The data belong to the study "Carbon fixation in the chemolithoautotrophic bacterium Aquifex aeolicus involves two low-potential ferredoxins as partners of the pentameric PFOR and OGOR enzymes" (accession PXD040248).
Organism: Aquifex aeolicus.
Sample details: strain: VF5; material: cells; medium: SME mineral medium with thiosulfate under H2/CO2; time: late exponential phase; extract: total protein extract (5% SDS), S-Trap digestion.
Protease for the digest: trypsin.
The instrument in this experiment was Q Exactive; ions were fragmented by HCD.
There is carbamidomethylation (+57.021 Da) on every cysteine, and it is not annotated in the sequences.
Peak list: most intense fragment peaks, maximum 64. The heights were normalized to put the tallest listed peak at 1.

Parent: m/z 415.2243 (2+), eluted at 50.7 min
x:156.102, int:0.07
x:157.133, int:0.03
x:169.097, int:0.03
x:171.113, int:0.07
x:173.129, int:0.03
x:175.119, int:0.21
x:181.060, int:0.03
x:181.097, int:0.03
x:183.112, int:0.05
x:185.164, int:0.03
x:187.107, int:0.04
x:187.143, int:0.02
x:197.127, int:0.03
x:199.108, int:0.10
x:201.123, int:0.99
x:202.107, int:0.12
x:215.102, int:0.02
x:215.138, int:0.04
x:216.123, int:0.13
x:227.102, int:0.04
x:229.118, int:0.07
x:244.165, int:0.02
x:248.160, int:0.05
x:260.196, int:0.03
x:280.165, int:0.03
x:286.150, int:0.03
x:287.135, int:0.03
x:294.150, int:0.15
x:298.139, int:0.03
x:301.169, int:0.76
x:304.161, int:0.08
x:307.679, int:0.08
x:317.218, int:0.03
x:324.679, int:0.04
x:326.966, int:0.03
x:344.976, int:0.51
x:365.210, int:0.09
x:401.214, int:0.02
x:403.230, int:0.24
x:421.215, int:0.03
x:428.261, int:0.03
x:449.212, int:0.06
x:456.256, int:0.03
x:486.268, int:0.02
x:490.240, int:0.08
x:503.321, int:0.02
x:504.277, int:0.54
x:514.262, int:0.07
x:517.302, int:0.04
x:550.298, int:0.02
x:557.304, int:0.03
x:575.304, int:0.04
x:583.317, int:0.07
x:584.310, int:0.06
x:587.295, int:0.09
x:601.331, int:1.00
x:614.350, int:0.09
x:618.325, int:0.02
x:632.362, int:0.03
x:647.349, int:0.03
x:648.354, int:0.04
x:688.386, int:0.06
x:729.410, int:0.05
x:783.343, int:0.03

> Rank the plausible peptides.
DIPTVER (0.99)

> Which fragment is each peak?
171.11: PT-CO internal, 175.12: y1, 181.10: PT-H2O internal, 199.11: PT internal, 201.12: a2, 229.12: b2, 286.15: y2-H2O, 287.14: y2-NH3, 301.17: y5++, 304.16: y2, 403.23: y3, 486.27: y4-H2O, 504.28: y4, 583.32: y5-H2O, 601.33: y5

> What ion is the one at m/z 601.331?
The peak at m/z 601.331 belongs to y5, i.e. the last 5 residues (PTVER), charge 1+.